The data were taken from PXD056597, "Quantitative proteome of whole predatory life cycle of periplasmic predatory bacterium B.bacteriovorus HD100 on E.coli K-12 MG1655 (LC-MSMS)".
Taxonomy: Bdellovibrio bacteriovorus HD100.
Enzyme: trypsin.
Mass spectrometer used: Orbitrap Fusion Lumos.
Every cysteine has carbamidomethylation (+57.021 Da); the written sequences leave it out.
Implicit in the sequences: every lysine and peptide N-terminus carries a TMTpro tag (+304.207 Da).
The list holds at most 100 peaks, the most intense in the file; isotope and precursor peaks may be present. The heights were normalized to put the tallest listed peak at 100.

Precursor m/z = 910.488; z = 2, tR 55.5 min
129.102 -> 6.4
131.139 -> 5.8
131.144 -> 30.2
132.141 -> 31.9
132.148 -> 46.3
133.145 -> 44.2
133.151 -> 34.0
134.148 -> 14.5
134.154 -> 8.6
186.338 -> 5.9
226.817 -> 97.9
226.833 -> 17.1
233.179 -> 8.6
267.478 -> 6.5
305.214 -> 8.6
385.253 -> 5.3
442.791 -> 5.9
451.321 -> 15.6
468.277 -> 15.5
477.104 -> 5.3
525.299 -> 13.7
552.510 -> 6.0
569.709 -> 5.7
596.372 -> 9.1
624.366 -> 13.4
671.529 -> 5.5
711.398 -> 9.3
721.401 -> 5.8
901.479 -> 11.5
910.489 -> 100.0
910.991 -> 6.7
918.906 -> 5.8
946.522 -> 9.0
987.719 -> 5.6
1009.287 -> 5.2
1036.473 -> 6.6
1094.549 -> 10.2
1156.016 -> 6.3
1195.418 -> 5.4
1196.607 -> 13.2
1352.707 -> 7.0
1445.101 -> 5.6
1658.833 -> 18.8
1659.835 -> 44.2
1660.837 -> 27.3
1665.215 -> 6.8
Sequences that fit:
1) YGVSYGYSTSK, probability 99%
Mods: only the fixed ones; Molecular formula: C71[13C]14H128N14[15N]4O25; Theoretical neutral mass: 1818.9649 Da; Matched intensity: 59%; Source protein: Fido domain-containing protein (Bd2033, Q6MLH7); Protein's organism: Bdellovibrio bacteriovorus; Precursor neutral mass: 1818.961 Da; Residues whose order the peaks leave open: G6-Y7, S8-S10
Ion assignments: 131.139 is tag reporter, 131.144 is tag reporter, 132.141 is tag reporter, 132.148 is tag reporter, 133.145 is tag reporter, 133.151 is tag reporter, 134.148 is tag reporter, 134.154 is tag reporter, 305.214 is whole tag, 451.321 is y1, 468.277 is b1, 525.299 is b2, 596.372 is a3, 624.366 is b3, 711.398 is b4, 901.479 is precursor-H2O 2+, 910.489 is precursor 2+, 910.991 is precursor 2+ isotope, 946.522 is y6, 1094.549 is b7, 1196.607 is y8, 1352.707 is y10